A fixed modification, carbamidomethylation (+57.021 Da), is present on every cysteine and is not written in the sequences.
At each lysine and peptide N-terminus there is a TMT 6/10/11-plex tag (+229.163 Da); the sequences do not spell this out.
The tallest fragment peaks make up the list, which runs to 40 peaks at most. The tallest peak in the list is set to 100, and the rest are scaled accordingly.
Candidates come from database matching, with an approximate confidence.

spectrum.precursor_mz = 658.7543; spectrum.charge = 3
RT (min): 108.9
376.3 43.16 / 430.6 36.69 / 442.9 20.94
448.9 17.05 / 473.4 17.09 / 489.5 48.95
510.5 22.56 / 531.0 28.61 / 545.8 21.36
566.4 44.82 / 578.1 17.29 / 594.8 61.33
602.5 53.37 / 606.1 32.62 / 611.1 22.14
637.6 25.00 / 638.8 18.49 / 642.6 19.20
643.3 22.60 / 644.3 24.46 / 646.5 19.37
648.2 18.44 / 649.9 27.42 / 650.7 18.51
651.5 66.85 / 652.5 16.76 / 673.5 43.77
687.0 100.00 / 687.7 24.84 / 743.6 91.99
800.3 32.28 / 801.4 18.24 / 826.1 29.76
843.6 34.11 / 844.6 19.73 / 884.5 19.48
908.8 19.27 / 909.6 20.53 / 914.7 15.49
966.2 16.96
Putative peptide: KGTDTVAGLALIK, probability 0.99
Mods: only the fixed ones | Molecular formula: C81[13C]12H163N18[15N]3O24 | Error: -4.2 ppm | Share of listed intensity explained: 56% | Bonds covered: 7 of 12 | From protein: Nicotinamide phosphoribosyltransferase (NAMPT, P43490) | Protein positions: 216-228 | Taxon: Homo sapiens | Measured neutral mass: 1973.241 Da | Peptide ends: one end was not made by the enzyme
Assigned peaks: 376.3 y1+; 489.5 y2+; 531.0 b6++; 566.4 b7++; 594.8 b8++; 602.5 y3+; 642.6 b9-H2O++; 651.5 b9++; 673.5 y4+; 687.0 b10++; 743.6 b11++; 800.3 b12++; 843.6 y6+; 844.6 y6+ iso1; 914.7 y7+

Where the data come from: Sample from Homo sapiens. Protease used: trypsin. The spectra come from Orbitrap Fusion Lumos, and fragmentation was by CID. Fragment tolerance: 0.5 m/z.